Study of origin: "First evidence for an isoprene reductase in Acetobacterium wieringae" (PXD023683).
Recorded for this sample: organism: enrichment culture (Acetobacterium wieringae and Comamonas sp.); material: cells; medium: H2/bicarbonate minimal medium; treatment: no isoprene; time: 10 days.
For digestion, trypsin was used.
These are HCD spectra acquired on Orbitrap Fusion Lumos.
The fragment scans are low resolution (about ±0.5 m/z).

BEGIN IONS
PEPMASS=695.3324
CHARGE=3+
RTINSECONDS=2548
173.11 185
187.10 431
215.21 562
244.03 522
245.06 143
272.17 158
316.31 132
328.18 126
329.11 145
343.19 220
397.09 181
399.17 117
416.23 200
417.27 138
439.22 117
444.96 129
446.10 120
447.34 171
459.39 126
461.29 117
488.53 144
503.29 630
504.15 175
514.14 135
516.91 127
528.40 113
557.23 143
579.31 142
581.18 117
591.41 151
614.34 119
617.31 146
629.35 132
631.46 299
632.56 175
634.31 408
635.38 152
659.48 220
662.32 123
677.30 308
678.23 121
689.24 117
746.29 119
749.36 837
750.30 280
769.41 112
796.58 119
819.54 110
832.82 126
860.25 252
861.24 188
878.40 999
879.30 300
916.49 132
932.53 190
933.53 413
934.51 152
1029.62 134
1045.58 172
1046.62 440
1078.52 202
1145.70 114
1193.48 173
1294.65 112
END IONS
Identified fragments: {"878.40": "y8", "749.36": "y7", "503.29": "y5", "215.21": "b2", "187.10": "a2", "634.31": "y6", "677.30": "b6", "879.30": "y8 13C", "750.30": "y7 13C", "659.48": "b12-18(2+) or b6-18", "1078.52": "y10", "416.23": "y4", "504.15": "y5 13C", "1193.48": "y11", "447.34": "a4", "272.17": "y2", "635.38": "y6 13C", "617.31": "y6-17", "329.11": "y3", "328.18": "b3", "678.23": "b6 13C", "796.58": "y15-18(2+)", "1294.65": "y12"}
What it could be:
- TLIFDSLTDSLEDMSSGPR (confidence 0.99)
Mods: none; Molecular formula: C88H142N22O34S; Precursor mass error: -1.2 ppm; Intensity explained: 50%; Cleavages seen: 13 of 18; Observed mass: 2082.975 Da; Stretches of unproven order: T1-L2, F4-S6, S10-L11, P18-R19